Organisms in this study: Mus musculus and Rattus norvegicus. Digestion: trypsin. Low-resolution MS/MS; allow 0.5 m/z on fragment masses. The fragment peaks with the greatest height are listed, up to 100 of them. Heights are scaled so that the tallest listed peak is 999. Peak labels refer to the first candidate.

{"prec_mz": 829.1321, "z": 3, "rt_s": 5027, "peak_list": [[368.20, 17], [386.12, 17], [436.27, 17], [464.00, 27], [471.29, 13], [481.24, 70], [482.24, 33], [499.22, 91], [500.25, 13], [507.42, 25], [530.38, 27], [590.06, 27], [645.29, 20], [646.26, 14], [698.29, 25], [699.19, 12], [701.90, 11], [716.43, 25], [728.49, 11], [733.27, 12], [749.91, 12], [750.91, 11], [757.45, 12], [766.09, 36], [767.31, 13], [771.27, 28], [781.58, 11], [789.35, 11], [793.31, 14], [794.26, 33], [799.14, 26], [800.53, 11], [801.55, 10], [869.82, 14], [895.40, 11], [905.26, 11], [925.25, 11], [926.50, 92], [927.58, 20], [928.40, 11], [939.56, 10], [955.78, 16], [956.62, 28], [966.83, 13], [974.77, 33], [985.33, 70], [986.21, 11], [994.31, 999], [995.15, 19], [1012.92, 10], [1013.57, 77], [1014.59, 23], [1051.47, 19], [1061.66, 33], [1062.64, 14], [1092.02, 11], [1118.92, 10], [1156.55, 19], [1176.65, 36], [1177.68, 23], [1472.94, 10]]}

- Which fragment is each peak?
  530.38: y4
716.43: y5 +E[+57.0215]
926.50: y7 +PI
464.00: y7++
1013.57: y8 +S
507.42: y8++
1176.65: y9 +Y
766.09: y12++ +QLL
994.31: y16++
499.22: b5
481.24: b5-H2O
590.06: b11-H2O++
500.25: b5 M+1
927.58: y7 M+1
1014.59: y8 M+1
1177.68: y9 M+1

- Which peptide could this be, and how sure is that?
  GLNTIPLFVQLLYSPIE[+57.0215]NIQR
Estimated confidence: 90%

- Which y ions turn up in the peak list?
  y4, y5, y7, y8, y9, y12 and y16.

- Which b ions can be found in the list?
  b5.